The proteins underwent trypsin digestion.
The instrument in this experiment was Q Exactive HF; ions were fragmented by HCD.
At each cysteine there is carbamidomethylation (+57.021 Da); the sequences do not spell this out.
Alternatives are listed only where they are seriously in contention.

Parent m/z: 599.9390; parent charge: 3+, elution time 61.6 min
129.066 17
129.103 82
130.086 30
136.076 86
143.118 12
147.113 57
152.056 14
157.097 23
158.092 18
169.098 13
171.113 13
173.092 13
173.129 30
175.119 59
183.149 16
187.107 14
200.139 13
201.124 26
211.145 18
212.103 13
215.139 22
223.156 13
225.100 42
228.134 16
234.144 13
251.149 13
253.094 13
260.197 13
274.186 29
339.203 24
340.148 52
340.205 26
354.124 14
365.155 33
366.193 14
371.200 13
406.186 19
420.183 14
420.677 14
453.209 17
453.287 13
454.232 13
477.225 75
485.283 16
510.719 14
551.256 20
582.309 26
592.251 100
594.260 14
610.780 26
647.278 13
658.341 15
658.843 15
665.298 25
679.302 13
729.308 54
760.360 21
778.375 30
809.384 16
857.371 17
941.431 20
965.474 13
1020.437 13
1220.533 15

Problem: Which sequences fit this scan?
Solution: (pyro)-QELSHSLYQHDAACR (0.99)

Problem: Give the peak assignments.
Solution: y5 592.251, immonium Y 136.076, y4 477.225, y1 175.119, y6 729.308, SH internal 225.100, y6 2+ 365.155, LS-CO internal 173.129, b7 778.375, LS internal 201.124, y10 2+ 610.780, b6 665.298, b7-H2O 760.360, b8 941.431, y3 406.186, y1-NH3 158.092, y7 857.371, y10 1220.533, y7-H2O 2+ 420.183, y7-NH3 2+ 420.677, parent-NH3 3+ 594.260, y8 2+ 510.719, HD internal 253.094, y8 1020.437, y11 2+ 679.302, b6-H2O 647.278